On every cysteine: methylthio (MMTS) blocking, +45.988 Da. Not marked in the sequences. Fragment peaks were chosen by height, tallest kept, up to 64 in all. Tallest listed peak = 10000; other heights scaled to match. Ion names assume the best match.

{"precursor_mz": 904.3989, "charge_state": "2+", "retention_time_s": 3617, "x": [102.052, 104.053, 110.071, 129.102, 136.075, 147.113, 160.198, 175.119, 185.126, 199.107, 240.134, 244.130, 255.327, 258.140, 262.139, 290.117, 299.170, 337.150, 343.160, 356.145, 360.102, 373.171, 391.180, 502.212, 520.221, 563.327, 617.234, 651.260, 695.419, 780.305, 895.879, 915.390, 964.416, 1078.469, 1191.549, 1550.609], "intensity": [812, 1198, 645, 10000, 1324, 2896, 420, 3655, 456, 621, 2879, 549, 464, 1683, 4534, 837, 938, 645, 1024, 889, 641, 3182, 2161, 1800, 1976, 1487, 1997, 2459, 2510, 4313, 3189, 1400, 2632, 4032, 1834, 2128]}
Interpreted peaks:
147.113  y1 +K
262.139  y2 +D
391.180  y3 +E
520.221  y4 +E
651.260  y5 +M
780.305  y6 +E
964.416  y8 +AI
1078.469  y9 +N
1191.549  y10 +I
258.140  b2 +KE
373.171  b3 +D
502.212  b4 +E
617.234  b5 +D
915.390  b8 +INA
129.102  y1-H2O
244.130  y2-H2O
240.134  b2-H2O
356.145  b3-NH3
895.879  parent-NH3^2
185.126  int. AI
299.170  int. INA
343.160  int. DIN
360.102  int. DED
104.053  imm(M)
Peptide: KEDEDINAIEMEEDK - confident, 99%
Precursor mass error: +0.2 ppm | Share of listed intensity explained: 79% | Bonds covered: 13 of 14 | Protein match: RNA-binding protein 25 (RBM25, A0A8V0ZGT8) | Protein positions: 241-255 | Organism: Gallus gallus | Precursor neutral mass: 1806.783 Da | Stretches of unproven order: K1-E2

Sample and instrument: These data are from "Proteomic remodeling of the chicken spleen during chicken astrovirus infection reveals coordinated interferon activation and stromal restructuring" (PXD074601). Taxonomy: Gallus gallus. Experimental condition: strain: specific-pathogen-free White Leghorn; material: spleen; time: 4 days post-infection. Protein digestion was performed with trypsin. MS used: Q Exactive.